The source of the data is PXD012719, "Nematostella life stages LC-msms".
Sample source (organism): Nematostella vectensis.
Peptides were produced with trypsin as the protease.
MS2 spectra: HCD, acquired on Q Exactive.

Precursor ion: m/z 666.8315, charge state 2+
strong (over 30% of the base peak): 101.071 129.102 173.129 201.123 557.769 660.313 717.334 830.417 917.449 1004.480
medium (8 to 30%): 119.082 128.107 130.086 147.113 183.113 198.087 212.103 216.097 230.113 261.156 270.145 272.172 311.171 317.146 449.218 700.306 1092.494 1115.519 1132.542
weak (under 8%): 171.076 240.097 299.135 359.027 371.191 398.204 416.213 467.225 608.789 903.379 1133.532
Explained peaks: {"y1 +K": 147.113, "y2 +N": 261.156, "y4 +GM": 449.218, "y6 +PN": 660.313, "y7 +G": 717.334, "y8 +L": 830.417, "y9 +S": 917.449, "y10 +S": 1004.480, "y11 +Q": 1132.542, "b2 +VT": 201.123, "b4 +QS": 416.213, "y1-H2O": 129.102, "y1-NH3": 130.086, "y7-NH3": 700.306, "y11-NH3": 1115.519, "y11-H2O++": 557.769, "y12-NH3++": 608.789, "b2-H2O": 183.113, "b3-H2O": 311.171, "b4-H2O": 398.204, "a2": 173.129, "QS-H2O internal": 198.087, "PN internal": 212.103, "QS internal": 216.097, "TQ internal": 230.113, "TQS-H2O internal": 299.135, "TQS internal": 317.146, "immonium Q": 101.071}
Sequences that fit:
1. VTQSSLGPNGMNK, probability 99%
Elemental formula: C54H93N17O20S
Monoisotopic mass: 1331.6503 Da
Cleavages seen: 9 of 12
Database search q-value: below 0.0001
Protein: T-complex protein 1 subunit theta (NEMVEDRAFT_v1g244189, A7SBU6)
Protein positions: 41-53
Taxon: Nematostella vectensis
Measured neutral mass: 1331.648 Da
Residues whose order the peaks leave open: V1-T2, P8-N9, G10-M11